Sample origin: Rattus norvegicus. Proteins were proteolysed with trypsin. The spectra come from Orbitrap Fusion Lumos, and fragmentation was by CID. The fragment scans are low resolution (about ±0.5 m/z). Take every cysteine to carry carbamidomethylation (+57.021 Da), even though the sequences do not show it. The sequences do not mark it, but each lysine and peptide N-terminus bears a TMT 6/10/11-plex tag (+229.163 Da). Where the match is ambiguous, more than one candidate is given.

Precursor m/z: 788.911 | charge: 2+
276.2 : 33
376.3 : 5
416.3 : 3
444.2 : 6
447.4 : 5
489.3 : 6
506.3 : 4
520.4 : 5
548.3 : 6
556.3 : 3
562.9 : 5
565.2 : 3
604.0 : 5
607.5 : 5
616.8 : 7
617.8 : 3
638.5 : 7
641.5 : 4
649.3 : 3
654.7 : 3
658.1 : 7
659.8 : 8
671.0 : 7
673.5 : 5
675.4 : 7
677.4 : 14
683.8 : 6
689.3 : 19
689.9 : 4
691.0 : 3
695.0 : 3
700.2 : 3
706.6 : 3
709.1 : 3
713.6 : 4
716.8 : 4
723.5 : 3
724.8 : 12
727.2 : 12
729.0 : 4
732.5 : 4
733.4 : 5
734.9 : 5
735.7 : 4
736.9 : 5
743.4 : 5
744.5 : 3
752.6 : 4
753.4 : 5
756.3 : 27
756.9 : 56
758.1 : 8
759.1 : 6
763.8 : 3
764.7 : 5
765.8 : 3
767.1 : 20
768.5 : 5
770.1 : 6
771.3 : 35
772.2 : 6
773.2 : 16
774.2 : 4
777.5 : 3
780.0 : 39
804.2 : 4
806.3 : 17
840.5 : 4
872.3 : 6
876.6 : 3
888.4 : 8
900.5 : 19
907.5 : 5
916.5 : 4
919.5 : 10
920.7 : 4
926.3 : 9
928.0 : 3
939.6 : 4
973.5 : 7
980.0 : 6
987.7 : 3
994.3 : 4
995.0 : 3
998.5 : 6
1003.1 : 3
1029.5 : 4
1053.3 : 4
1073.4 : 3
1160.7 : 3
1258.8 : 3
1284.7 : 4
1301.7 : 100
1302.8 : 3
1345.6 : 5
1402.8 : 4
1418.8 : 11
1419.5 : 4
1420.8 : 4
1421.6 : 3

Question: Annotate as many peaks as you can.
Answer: 1301.7 is b10, 780.0 is prec-H2O²⁺, 771.3 is y7, 276.2 is y2, 900.5 is y8, 806.3 is b5, 677.4 is b4, 919.5 is b6, 548.3 is b3, 772.2 is y7 isotope, 753.4 is y7-H2O, 520.4 is a3, 1284.7 is b10-NH3, 1402.8 is b11, 1029.5 is y9, 1302.8 is b10 isotope, 649.3 is a4

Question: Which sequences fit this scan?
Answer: GNFEEIGPLDTR
Assignment confidence: almost certain